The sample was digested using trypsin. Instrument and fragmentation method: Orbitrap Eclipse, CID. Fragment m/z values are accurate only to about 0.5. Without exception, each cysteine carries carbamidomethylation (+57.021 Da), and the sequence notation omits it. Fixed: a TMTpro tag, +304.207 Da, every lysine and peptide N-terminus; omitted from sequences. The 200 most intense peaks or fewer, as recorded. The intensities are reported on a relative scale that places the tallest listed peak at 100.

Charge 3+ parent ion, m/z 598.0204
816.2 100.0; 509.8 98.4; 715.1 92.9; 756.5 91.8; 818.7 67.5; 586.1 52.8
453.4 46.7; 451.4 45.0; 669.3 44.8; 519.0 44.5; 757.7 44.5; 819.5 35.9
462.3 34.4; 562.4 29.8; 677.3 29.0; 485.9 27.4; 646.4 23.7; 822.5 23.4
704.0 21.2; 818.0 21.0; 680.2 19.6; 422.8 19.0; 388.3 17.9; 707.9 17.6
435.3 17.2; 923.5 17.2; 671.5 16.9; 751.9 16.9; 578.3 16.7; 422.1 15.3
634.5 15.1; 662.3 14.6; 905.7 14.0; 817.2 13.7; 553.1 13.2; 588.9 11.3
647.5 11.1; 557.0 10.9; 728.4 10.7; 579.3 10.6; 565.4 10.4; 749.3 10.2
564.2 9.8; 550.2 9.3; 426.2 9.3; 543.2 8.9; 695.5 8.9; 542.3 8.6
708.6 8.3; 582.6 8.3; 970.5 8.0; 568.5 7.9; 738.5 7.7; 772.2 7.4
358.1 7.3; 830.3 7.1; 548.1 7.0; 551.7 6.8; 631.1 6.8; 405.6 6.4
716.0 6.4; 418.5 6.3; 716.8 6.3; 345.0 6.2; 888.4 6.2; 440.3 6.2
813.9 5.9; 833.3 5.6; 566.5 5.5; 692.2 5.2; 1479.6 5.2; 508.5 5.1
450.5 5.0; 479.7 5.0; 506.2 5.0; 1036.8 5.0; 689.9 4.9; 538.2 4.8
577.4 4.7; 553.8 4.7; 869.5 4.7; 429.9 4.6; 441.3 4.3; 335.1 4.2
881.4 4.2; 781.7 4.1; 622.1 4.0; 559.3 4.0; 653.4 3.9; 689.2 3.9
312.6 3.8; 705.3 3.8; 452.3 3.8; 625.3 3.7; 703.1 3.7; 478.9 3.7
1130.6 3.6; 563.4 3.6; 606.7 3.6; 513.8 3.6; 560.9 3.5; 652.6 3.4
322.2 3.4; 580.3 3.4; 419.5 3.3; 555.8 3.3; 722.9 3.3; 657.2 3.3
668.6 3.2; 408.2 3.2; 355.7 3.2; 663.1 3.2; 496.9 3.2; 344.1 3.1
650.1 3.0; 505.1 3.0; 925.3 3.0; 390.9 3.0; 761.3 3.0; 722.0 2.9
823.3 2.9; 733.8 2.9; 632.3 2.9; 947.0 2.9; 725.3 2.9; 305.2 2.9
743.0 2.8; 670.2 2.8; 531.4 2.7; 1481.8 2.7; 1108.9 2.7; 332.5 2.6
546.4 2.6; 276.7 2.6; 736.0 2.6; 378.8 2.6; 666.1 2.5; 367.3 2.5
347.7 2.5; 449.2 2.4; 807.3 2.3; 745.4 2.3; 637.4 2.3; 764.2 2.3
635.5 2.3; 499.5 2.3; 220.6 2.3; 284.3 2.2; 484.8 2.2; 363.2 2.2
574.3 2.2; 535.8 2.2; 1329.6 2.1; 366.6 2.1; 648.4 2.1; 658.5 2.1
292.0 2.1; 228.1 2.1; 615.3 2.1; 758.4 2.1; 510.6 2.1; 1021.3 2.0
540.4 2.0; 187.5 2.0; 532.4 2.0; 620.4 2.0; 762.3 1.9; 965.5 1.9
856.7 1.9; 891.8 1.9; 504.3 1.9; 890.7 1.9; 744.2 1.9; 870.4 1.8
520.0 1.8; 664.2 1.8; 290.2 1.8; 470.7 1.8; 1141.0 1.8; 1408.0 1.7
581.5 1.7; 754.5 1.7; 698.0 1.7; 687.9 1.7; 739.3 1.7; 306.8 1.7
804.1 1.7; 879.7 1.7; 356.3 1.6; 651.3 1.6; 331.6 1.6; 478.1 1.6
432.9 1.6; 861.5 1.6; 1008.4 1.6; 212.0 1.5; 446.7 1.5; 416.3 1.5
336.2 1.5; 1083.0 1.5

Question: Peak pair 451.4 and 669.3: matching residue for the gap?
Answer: The difference is 217.9, which corresponds to tryptophan (W) with dioxidation, residue mass 218.1.

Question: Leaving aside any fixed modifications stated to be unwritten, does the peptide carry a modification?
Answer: Yes, this peptide carries dioxidation on W8.

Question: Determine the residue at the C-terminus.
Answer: Lysine [K].

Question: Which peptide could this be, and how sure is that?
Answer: LIYQTLSW[Dioxidation]K (0.90)

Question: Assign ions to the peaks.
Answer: 509.8 = b(6)-H2O 2+; 756.5 = y(3); 453.4 = b(5)-H2O 2+; 451.4 = y(1); 669.3 = y(2); 519.0 = b(6) 2+; 757.7 = y(3) iso1; 462.3 = b(5) 2+; 562.4 = b(7) 2+; 485.9 = y(5) 2+; 822.5 = b(4); 435.3 = y(4) 2+; 923.5 = b(5); 671.5 = b(8) 2+; 662.3 = b(8)-H2O 2+; 550.2 = y(6) 2+; 426.2 = y(4)-H2O 2+; 970.5 = y(5); 869.5 = y(4); 452.3 = y(1) iso1; 823.3 = b(4) iso1; 670.2 = y(2) iso1; 531.4 = b(2); 870.4 = y(4) iso1

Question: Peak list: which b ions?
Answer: b2, b4, b5, b6, b7 and b8.

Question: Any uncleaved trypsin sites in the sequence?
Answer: None were missed.

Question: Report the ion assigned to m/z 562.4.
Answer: m/z 562.4 is identified as b(7) 2+, representing the first 7 residues (LIYQTLS), charge 2+.

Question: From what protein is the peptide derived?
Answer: Poly(A)-specific ribonuclease PARN (PARN, O95453), residues 212 to 220.